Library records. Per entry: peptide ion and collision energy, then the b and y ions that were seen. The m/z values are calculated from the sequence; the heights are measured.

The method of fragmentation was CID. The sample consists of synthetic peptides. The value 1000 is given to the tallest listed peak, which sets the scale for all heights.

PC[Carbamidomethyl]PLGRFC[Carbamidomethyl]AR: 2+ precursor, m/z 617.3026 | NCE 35
<488.761, 1000> [y8++]
<258.091, 456> [b2]
<568.776, 329> [y9++]
<553.255, 279> [y4]
<976.515, 228> [y8]
<1059.486, 228> [b9]
<681.350, 101> [b6]
<440.235, 63> [y7++]
<468.228, 63> [b4]
<175.119, 51> [y1]
<246.156, 51> [y2]
<406.187, 51> [y3]
<494.728, 51> [b8++]
<530.247, 51> [b9++]
<766.378, 51> [y6]
<355.143, 38> [b3]
<525.249, 38> [b5]
<828.419, 38> [b7]
<383.693, 25> [y6++]
<709.356, 25> [y5]
<988.449, 25> [b8]
<879.462, 13> [y7]

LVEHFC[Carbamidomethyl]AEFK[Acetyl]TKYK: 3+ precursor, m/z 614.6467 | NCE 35
<815.390, 1000> [y12++]
<750.869, 380> [y11++]
<539.319, 250> [y4]
<682.339, 190> [y10++]
<864.924, 180> [y13++]
<986.440, 180> [b8]
<857.397, 170> [b7]
<608.805, 140> [y9++]
<709.424, 140> [y5]
<848.414, 130> [b13++]
<856.493, 130> [y6]
<429.202, 100> [b7++]
<493.724, 90> [b8++]
<786.360, 90> [b6]
<355.216, 80> [y5++]
<213.160, 60> [b2]
<528.790, 60> [y8++]
<310.176, 50> [y2]
<438.271, 50> [y3]
<479.261, 50> [b4]
<702.834, 40> [b11++]
<985.535, 40> [y7]
<1056.572, 40> [y8]
<342.202, 30> [b3]
<567.258, 30> [b9++]
<652.311, 30> [b10++]
<766.882, 30> [b12++]
<240.134, 20> [b4++]
<313.668, 20> [b5++]
<393.684, 20> [b6++]
<626.330, 20> [b5]
<1133.508, 20> [b9]
<270.163, 10> [y4++]
<1216.603, 10> [y9]
<1303.614, 10> [b10]
<1363.672, 10> [y10]

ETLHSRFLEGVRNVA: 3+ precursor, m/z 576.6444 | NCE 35
<624.346, 1000> [y11++]
<692.876, 884> [y12++]
<615.357, 558> [y6]
<744.400, 535> [y7]
<558.336, 465> [y5]
<749.418, 395> [y13++]
<568.273, 302> [b5]
<492.767, 209> [b8++]
<557.288, 209> [b9++]
<436.225, 116> [b7++]
<459.267, 116> [y4]
<819.939, 116> [b14++]
<481.241, 93> [b4]
<580.830, 93> [y10++]
<713.383, 93> [b12++]
<770.405, 93> [b13++]
<857.484, 93> [y8]
<799.942, 70> [y14++]
<429.246, 47> [y8++]
<502.780, 47> [y9++]
<585.799, 47> [b10++]
<635.333, 47> [b11++]
<871.442, 47> [b7]
<1004.552, 47> [y9]
<308.182, 23> [y6++]
<344.182, 23> [b3]
<362.690, 23> [b6++]
<372.704, 23> [y7++]
<724.374, 23> [b6]

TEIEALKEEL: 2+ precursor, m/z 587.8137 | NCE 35
<522.266, 1000> [b9++]
<518.282, 490> [y4]
<944.530, 490> [y8]
<831.446, 390> [y7]
<1043.526, 390> [b9]
<657.345, 380> [b6]
<231.098, 350> [b2]
<473.224, 340> [b4]
<702.403, 280> [y6]
<544.261, 210> [b5]
<631.366, 200> [y5]
<914.483, 190> [b8]
<344.182, 160> [b3]
<457.745, 160> [b8++]
<785.440, 100> [b7]
<390.187, 40> [y3]
<261.145, 30> [y2]
<316.187, 30> [y5++]
<537.290, 30> [y9++]
<393.224, 10> [b7++]

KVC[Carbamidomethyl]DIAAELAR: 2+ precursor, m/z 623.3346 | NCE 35
<1018.499, 1000> [y9]
<743.441, 570> [y7]
<1117.567, 510> [y10]
<630.357, 460> [y6]
<559.320, 370> [y5]
<858.468, 360> [y8]
<503.228, 280> [b4]
<359.240, 160> [y3]
<488.283, 130> [y4]
<887.429, 130> [b8]
<616.312, 100> [b5]
<687.349, 100> [b6]
<758.387, 60> [b7]
<228.171, 50> [b2]
<509.753, 50> [y9++]
<1000.513, 50> [b9]
<388.201, 40> [b3]
<1071.550, 40> [b10]
<246.156, 30> [y2]
<372.224, 10> [y7++]
<444.218, 10> [b8++]

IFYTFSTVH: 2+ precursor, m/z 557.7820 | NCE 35
<854.404, 1000> [y7]
<261.160, 270> [b2]
<691.341, 240> [y6]
<590.293, 190> [y5]
<525.271, 160> [b4]
<443.225, 150> [y4]
<424.223, 90> [b3]
<427.706, 60> [y7++]
<672.339, 60> [b5]
<1001.473, 50> [y8]
<356.193, 40> [y3]
<501.240, 20> [y8++]
<759.371, 20> [b6]
<295.650, 10> [y5++]

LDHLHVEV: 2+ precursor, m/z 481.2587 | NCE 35
<422.719, 1000> [b7++]
<229.118, 230> [b2]
<715.389, 200> [b6]
<367.203, 190> [y6++]
<616.320, 130> [b5]
<358.198, 100> [b6++]
<308.664, 80> [b5++]
<366.177, 70> [b3]
<424.717, 60> [y7++]
<733.399, 50> [y6]
<844.431, 50> [b7]
<346.197, 40> [y3]
<596.340, 40> [y5]
<247.129, 30> [y2]
<848.426, 10> [y7]

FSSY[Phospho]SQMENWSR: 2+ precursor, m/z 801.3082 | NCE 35
<691.316, 1000> [y5]
<1037.447, 940> [y8]
<562.273, 870> [y4]
<822.356, 690> [y6]
<684.258, 570> [y10++]
<727.774, 420> [y11++]
<950.415, 390> [y7]
<780.260, 350> [b6]
<448.230, 330> [y3]
<1040.343, 280> [b8]
<1280.477, 220> [y9]
<262.151, 210> [y2]
<911.300, 210> [b7]
<1340.465, 200> [b10]
<1367.509, 200> [y10]
<565.169, 180> [b4]
<1154.386, 100> [b9]
<1454.541, 100> [y11]
<519.227, 90> [y8++]
<1427.497, 90> [b11]
<652.201, 70> [b5]
<640.742, 50> [y9++]
<322.140, 30> [b3]
<411.682, 30> [y6++]
<235.108, 20> [b2]

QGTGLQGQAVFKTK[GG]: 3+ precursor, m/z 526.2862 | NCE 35
<637.367, 1000> [y4]
<560.809, 560> [y9++]
<496.780, 450> [y8++]
<736.435, 390> [y5]
<807.472, 310> [y6]
<490.298, 260> [y3]
<368.721, 220> [y5++]
<457.241, 220> [b5]
<404.240, 190> [y6++]
<617.351, 190> [y10++]
<841.416, 150> [b9]
<645.862, 130> [y11++]
<319.187, 120> [y4++]
<696.386, 90> [y12++]
<585.299, 80> [b6]
<186.087, 70> [b2]
<468.269, 70> [y7++]
<724.896, 50> [y13++]
<770.379, 50> [b8]
<940.485, 40> [b10]
<992.552, 40> [y8]
<658.852, 30> [b13++]
<344.156, 20> [b4]
<245.653, 10> [y3++]
<261.156, 10> [y1]
<642.321, 10> [b7]
<1087.553, 10> [b11]
<1215.648, 10> [b12]

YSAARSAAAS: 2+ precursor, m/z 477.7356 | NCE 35
<425.214, 1000> [b9++]
<704.369, 320> [y8]
<778.384, 310> [b8]
<707.347, 150> [b7]
<849.421, 150> [b9]
<251.103, 140> [b2]
<389.696, 120> [b8++]
<633.331, 90> [y7]
<177.087, 70> [y2]
<549.278, 70> [b5]
<562.294, 60> [y6]
<791.401, 50> [y9]
<352.688, 30> [y8++]
<636.310, 30> [b6]
<248.124, 20> [y3]
<322.140, 20> [b3]
<393.177, 20> [b4]
<406.193, 20> [y5]
<354.177, 10> [b7++]